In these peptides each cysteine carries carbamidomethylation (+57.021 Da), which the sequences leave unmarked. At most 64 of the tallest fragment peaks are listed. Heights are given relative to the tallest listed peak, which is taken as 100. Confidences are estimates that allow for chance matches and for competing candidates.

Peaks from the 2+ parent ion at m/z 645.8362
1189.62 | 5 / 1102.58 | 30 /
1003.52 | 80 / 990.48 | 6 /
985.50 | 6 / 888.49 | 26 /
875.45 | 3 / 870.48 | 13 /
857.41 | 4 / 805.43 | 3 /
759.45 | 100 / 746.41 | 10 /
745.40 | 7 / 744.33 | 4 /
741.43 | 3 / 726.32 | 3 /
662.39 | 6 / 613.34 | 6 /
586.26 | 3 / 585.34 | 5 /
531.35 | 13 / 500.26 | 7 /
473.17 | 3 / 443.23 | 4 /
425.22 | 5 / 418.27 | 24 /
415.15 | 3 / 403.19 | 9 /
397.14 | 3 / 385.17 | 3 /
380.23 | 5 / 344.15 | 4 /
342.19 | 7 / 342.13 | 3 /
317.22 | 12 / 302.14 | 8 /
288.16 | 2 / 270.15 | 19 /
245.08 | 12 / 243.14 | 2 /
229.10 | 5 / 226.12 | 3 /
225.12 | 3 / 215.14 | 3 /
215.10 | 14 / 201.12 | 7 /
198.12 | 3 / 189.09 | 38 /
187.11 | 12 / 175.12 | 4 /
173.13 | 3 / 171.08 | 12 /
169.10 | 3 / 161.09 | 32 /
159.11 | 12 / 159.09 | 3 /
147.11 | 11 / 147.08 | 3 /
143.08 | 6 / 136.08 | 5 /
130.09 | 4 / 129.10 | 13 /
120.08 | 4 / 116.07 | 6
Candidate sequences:
#1 TSVN(+0.98)EPMLTGIK [confident, 99%]
Share of listed intensity explained: 84%
Cleavages seen: 10 of 11
Precursor neutral mass: 1289.658 Da
Marked peaks:
147.11	y1
317.22	y3
418.27	y4
531.35	y5
662.39	y6
759.45	y7
380.23	y7++
888.49	y8
1003.52	y9
1102.58	y10
1189.62	y11
189.09	b2
288.16	b3
403.19	b4
129.10	y1-H2O
130.09	y1-NH3
741.43	y7-H2O
870.48	y8-H2O
985.50	y9-H2O
171.08	b2-H2O
270.15	b3-H2O
385.17	b4-H2O
161.09	a2
159.11	int(SV-CO)
169.10	int(SV-H2O)
187.11	int(SV)
215.10	int(VN(+0.98))
215.14	int(LT)
229.10	int(PM)
245.08	int(N(+0.98)E)
302.14	int(SVN(+0.98))
342.13	int(N(+0.98)EP)
342.19	int(PML)
344.15	int(VN(+0.98)E)
443.23	int(PMLT)
473.17	int(N(+0.98)EPM)
500.26	int(PMLTG)
613.34	int(PMLTGI)

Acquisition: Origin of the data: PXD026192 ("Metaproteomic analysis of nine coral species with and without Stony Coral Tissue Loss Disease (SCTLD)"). The proteins underwent trypsin digestion. The instrument was Orbitrap Fusion Lumos.